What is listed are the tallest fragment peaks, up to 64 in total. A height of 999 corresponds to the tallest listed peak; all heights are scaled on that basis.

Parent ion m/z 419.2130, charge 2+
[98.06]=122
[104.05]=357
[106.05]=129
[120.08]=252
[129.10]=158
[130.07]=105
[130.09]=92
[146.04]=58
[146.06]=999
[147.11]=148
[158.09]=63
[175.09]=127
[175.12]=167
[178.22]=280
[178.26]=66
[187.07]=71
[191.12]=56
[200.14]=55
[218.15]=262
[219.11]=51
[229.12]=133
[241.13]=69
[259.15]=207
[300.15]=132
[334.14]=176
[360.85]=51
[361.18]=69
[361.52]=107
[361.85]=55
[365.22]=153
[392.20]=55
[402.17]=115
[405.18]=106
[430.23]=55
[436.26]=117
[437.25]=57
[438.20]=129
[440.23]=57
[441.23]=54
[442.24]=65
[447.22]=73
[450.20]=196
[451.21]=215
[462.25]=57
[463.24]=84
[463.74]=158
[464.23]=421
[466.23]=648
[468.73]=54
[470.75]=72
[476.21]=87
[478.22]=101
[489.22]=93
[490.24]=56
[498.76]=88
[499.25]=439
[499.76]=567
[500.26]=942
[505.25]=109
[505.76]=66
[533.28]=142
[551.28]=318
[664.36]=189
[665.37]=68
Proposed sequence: (ac)-MLDAFAK
Chance of being right: 99%
Runners-up: none
Modifications: acetylation on the N-terminus; Chemical formula: C38H60N8O11S; Cleavages seen: 6 of 6; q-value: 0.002; Measured neutral mass: 836.411 Da
Ion assignments: {"104.05": "imm(M)", "120.08": "imm(F)", "129.10": "y1-H2O", "130.09": "y1-NH3", "146.06": "a1", "147.11": "y1", "200.14": "y2-H2O", "218.15": "y2", "259.15": "a2", "300.15": "LDA internal", "334.14": "DAF internal", "365.22": "y3", "402.17": "b3", "436.26": "y4", "447.22": "LDAF internal", "551.28": "y5", "664.36": "y6"}

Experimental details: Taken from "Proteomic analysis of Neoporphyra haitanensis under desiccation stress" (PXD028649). The specimen is from Pyropia haitanensis. Sample conditions: material: thalli; treatment: desiccation to 5% relative water content. Proteolysis was carried out with trypsin. MS instrument: Orbitrap Fusion Lumos | fragmentation: HCD.